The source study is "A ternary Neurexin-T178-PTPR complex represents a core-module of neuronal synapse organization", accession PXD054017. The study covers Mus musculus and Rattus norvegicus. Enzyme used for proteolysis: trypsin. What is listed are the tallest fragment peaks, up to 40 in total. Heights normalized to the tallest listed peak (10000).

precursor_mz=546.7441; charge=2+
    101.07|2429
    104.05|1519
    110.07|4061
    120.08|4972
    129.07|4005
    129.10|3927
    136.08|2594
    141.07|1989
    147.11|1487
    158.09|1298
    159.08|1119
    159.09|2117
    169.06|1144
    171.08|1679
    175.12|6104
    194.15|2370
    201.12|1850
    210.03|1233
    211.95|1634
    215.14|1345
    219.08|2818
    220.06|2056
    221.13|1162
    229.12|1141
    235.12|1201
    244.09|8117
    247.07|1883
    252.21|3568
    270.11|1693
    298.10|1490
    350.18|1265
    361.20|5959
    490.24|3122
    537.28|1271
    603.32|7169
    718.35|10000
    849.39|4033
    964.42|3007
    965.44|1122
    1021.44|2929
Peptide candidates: {"AGDMDLEWR": "99%"}
Formula: C46H69N13O16S
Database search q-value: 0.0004
Neutral mass: 1091.474 Da
Order not fixed by the main ion series: none
Identified fragments: 175.12 (y1) | 361.20 (y2) | 490.24 (y3) | 603.32 (y4) | 718.35 (y5) | 849.39 (y6) | 964.42 (y7) | 1021.44 (y8) | 129.07 (b2) | 244.09 (b3) | 158.09 (y1-NH3) | 101.07 (a2) | 219.08 (internal DM-CO) | 247.07 (internal DM) | 104.05 (Imm-M) | 159.09 (Imm-W)